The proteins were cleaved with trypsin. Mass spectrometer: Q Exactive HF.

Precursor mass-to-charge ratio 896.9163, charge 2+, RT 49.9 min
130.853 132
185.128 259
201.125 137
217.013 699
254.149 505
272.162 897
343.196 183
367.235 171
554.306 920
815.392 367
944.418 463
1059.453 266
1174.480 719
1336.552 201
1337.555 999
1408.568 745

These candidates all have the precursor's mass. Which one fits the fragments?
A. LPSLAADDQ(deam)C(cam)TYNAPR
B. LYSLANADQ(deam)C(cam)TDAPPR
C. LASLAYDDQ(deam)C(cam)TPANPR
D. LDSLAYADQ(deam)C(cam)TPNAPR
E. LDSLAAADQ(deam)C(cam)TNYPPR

Chosen: C (LASLAYDDQ(deam)C(cam)TPANPR). b and y ions with a match: 1 for A, 0 for B, 10 for C, 5 for D and 0 for E.

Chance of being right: 0.99
Marked peaks: 185.13 -> b2, 201.13 -> internal SL, 254.15 -> b3-H2O, 272.16 -> b3, 343.20 -> internal ASLA, 367.24 -> b4-H2O, 554.31 -> y5, 815.39 -> y7, 944.42 -> y8, 1059.45 -> y9, 1174.48 -> y10, 1336.55 -> b12, 1337.56 -> y11, 1408.57 -> y12